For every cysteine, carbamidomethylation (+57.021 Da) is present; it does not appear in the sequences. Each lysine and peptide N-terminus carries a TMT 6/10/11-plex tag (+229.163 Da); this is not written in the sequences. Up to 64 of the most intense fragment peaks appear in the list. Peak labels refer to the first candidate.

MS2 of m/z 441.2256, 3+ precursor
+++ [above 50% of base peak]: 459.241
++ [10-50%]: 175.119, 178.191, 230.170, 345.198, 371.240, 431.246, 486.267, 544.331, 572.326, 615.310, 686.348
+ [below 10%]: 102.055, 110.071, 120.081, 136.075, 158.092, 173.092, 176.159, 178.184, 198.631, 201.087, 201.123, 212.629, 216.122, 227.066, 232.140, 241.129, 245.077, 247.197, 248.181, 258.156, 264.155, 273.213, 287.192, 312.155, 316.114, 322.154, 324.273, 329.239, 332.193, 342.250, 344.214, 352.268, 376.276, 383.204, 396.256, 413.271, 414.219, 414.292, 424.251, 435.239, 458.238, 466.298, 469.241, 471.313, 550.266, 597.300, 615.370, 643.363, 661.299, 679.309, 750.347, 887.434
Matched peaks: [(175.119, "y1"), (322.154, "y2"), (435.239, "y3"), (550.266, "y4"), (679.309, "y5"), (750.347, "y6"), (345.198, "b1"), (459.241, "b2"), (572.326, "b3"), (643.363, "b4"), (887.434, "b6"), (158.092, "y1-17"), (258.156, "y2-64"), (371.240, "y3-64"), (486.267, "y4-64"), (615.310, "y5-64"), (661.299, "y5-18"), (686.348, "y6-64"), (431.246, "a2"), (544.331, "a3"), (615.370, "a4"), (173.092, "int. AE-28"), (201.087, "int. AE"), (227.066, "int. ED-18"), (245.077, "int. ED"), (316.114, "int. AED"), (102.055, "immonium E"), (230.170, "cleaved tag")]
Putative peptide: DNLAEDIM(ox)R [99%]
Formula: C51[13C]4H93N14[15N]O20S
Precursor mass error: +0.2 ppm
Cleavages seen: 8 of 8
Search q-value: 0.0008
From protein: Vimentin (VIM, P08670)
Location: 176-184

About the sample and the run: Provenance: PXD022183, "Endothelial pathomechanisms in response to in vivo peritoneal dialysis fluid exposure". The origin of the sample is Homo sapiens. Digestion was done with trypsin. Mass spectrometer: Q Exactive. Fragmentation method: HCD.